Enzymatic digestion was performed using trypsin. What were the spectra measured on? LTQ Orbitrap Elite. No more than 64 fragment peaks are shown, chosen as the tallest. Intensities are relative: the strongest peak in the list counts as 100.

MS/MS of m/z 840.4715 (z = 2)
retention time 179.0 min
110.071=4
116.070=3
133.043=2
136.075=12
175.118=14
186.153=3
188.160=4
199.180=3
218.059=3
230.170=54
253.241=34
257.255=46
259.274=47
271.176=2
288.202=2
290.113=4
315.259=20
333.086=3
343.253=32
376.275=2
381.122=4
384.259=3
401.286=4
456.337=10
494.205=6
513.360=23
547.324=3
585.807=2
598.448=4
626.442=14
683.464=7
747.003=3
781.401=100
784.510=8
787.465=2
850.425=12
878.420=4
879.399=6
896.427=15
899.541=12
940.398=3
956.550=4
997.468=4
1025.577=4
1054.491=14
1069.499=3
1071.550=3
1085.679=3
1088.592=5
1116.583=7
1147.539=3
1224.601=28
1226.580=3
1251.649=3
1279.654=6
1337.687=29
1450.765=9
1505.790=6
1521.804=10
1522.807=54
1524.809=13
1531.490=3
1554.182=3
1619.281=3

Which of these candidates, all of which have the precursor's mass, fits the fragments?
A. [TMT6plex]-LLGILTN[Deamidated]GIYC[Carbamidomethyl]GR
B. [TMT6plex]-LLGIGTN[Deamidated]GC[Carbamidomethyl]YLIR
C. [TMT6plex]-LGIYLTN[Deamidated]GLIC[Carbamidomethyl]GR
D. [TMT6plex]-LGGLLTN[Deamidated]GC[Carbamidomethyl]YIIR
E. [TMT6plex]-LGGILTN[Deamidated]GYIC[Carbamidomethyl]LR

[TMT6plex]-LLGIGTN[Deamidated]GC[Carbamidomethyl]YLIR, option B. A count of matched b and y ions gives 8 for A, 19 for B, 4 for C, 14 for D and 11 for E.

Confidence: 0.99
Marked peaks: 133.043: immonium C(cam), 136.075: immonium Y, 175.118: y1, 218.059: int(GC[Carbamidomethyl]), 230.170: cleaved tag, 271.176: y2-NH3, 288.202: y2, 315.259: a1, 333.086: int(N[Deamidated]GC[Carbamidomethyl]), 343.253: b1, 381.122: int(GC[Carbamidomethyl]Y), 384.259: y3-NH3, 401.286: y3, 456.337: b2, 494.205: int(GC[Carbamidomethyl]YL), 513.360: b3, 547.324: y4-NH3, 598.448: a4, 626.442: b4, 683.464: b5, 781.401: y6, 784.510: b6, 879.399: y7-NH3, 896.427: y7, 899.541: b7, 956.550: b8, 997.468: y8, 1054.491: y9, 1088.592: a9, 1116.583: b9, 1224.601: y11, 1251.649: a10, 1279.654: b10, 1337.687: y12